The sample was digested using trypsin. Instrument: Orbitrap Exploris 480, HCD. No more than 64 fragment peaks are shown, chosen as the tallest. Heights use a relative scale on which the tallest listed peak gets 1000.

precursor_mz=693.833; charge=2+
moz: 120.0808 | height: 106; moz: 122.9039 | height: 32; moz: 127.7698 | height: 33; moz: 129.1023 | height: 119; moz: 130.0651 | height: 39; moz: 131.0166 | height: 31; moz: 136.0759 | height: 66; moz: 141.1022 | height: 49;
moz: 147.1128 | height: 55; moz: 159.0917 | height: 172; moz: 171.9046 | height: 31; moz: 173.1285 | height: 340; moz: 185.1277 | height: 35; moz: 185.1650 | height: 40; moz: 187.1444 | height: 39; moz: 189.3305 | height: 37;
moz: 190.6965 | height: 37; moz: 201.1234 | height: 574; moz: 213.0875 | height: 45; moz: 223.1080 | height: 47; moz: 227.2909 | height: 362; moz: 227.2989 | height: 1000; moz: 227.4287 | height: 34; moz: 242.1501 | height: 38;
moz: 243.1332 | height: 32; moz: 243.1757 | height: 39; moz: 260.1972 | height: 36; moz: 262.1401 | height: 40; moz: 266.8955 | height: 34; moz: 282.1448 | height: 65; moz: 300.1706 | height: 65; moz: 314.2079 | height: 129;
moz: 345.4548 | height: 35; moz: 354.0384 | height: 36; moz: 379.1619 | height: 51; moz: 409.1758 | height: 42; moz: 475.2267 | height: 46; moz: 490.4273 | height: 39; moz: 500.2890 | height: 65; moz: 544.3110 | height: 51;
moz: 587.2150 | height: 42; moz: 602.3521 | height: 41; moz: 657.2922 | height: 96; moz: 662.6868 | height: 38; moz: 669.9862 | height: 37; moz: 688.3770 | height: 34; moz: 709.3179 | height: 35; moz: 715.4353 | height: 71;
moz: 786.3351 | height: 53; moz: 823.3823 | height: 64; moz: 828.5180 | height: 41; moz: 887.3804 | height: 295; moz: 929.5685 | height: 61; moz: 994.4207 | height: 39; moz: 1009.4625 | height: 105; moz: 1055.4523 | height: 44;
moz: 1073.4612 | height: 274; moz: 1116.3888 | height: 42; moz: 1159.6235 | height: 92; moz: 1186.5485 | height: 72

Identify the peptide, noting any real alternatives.
SLLWTETFM(ox)N(deam)K [0.99]

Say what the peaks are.
147.1128 -> y1 | 262.1401 -> y2 | 409.1758 -> y3 | 657.2922 -> y5 | 786.3351 -> y6 | 887.3804 -> y7 | 1073.4612 -> y8 | 1186.5485 -> y9 | 201.1234 -> b2 | 314.2079 -> b3 | 500.2890 -> b4 | 129.1023 -> y1-H2O | 823.3823 -> y7-CH4SO | 1009.4625 -> y8-CH4SO | 1055.4523 -> y8-H2O | 173.1285 -> a2 | 300.1706 -> internal-LW | 120.0808 -> immonium F | 159.0917 -> immonium W

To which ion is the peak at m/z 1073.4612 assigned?
Peak at m/z 1073.4612, assigned y8: the last 8 residues (WTETFMNK), charge 1+.

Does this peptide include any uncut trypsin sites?
Zero missed sites.

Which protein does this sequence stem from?
Integrin alpha-V (ITGAV, P06756), residues 931 to 941.